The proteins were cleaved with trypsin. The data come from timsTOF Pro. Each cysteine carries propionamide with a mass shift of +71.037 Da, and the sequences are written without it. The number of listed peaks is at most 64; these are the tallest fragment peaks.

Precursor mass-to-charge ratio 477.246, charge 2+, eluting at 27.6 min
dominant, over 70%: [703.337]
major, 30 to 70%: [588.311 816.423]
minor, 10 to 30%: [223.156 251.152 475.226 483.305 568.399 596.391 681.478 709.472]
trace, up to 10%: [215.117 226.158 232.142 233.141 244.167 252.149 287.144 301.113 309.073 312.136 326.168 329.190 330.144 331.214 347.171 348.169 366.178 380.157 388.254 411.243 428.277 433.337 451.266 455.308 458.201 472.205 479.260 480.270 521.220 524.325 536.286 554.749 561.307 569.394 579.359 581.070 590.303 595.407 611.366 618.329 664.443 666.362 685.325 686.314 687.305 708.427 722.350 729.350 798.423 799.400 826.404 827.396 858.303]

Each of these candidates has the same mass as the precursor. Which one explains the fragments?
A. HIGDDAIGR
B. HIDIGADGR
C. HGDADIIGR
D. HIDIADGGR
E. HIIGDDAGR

B, i.e. HIDIGADGR. Per candidate, the matched b and y ions number 5 for A, 11 for B, 3 for C, 9 for D and 6 for E.

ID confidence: near certain, 99%
Identified fragments: 215.117 = y2-NH3, 223.156 = a2, 232.142 = y2, 233.141 = b2-H2O, 251.152 = b2, 301.113 = GADG internal, 330.144 = y3-NH3, 347.171 = y3, 348.169 = b3-H2O, 366.178 = b3, 451.266 = a4, 458.201 = y5-NH3, 475.226 = y5, 479.260 = b4, 536.286 = b5, 588.311 = y6, 685.325 = y7-H2O, 686.314 = y7-NH3, 703.337 = y7, 722.350 = b7, 798.423 = y8-H2O, 799.400 = y8-NH3, 816.423 = y8